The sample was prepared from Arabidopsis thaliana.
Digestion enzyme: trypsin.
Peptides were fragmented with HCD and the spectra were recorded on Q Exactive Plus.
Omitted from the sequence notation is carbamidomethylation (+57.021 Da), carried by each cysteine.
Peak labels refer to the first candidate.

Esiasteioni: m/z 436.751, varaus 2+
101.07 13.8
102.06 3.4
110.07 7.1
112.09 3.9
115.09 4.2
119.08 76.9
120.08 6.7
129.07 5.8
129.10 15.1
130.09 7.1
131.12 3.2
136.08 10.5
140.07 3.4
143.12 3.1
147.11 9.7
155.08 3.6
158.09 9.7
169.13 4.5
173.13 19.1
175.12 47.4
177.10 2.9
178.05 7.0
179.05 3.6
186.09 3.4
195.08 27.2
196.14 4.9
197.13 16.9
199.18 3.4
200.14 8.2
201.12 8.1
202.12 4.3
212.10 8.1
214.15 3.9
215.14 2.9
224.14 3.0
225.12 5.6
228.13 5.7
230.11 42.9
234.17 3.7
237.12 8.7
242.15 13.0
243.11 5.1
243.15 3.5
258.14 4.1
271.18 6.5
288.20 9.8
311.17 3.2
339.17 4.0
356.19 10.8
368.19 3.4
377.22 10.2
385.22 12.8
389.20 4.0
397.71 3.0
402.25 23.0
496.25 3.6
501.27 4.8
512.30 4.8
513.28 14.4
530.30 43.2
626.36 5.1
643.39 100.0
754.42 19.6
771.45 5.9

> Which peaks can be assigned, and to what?
101.07 imm. Q | 112.09 imm. R-NH3 | 158.09 y1-NH3 | 175.12 y1 | 200.14 internal NI-CO | 202.12 a2 | 212.10 b2-H2O | 214.15 internal QL-CO | 228.13 internal NI | 230.11 b2 | 242.15 internal QL | 243.11 internal QN | 271.18 y2-NH3 | 288.20 y2 | 356.19 internal LQN | 385.22 y3-NH3 | 402.25 y3 | 512.30 y4-H2O | 513.28 y4-NH3 | 530.30 y4 | 626.36 y5-NH3 | 643.39 y5 | 754.42 y6-NH3 | 771.45 y6

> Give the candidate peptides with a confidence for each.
{"TQLQNIR": "very high"}

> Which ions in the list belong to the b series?
b2.

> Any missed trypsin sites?
Missed cleavages: none.

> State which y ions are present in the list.
y1, y2, y3, y4, y5 and y6.

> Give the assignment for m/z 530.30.
The peak at m/z 530.30 belongs to y4, i.e. the last 4 residues (QNIR), charge 1+.